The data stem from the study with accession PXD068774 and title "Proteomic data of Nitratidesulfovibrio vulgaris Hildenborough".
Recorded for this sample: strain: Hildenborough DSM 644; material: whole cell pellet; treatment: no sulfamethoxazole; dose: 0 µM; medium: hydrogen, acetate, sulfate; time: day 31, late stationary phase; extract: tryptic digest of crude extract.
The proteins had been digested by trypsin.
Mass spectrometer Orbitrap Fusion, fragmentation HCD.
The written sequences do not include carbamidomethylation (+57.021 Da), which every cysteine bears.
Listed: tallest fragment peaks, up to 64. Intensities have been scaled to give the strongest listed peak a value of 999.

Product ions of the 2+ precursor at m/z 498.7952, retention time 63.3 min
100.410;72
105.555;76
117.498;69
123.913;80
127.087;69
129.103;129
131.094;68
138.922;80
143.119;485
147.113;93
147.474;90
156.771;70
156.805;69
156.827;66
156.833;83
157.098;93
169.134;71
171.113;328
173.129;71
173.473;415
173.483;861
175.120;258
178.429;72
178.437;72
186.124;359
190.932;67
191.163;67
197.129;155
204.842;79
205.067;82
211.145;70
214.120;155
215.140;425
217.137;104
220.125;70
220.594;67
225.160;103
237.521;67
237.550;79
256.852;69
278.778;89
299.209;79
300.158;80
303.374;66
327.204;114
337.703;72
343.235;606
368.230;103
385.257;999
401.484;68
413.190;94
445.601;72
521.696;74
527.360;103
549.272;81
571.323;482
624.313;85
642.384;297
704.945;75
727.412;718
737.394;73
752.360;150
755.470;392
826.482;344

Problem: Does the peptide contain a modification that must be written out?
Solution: Modifications to report: none.

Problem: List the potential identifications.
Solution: GIVGVADPLR
Probability: 99%
Also possible: none in contention

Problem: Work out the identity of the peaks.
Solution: 175.120: y1 | 385.257: y3 | 571.323: y5 | 727.412: y7 | 826.482: y8 | 171.113: b2 | 327.204: b4 | 368.230: y3-NH3 | 143.119: a2 | 299.209: a4
Probably co-isolated: ELLDALPVK, 2+, precursor 499.30. Ions: 147.113: y1 | 343.235: y3 | 527.360: y5 | 642.384: y6 | 755.470: y7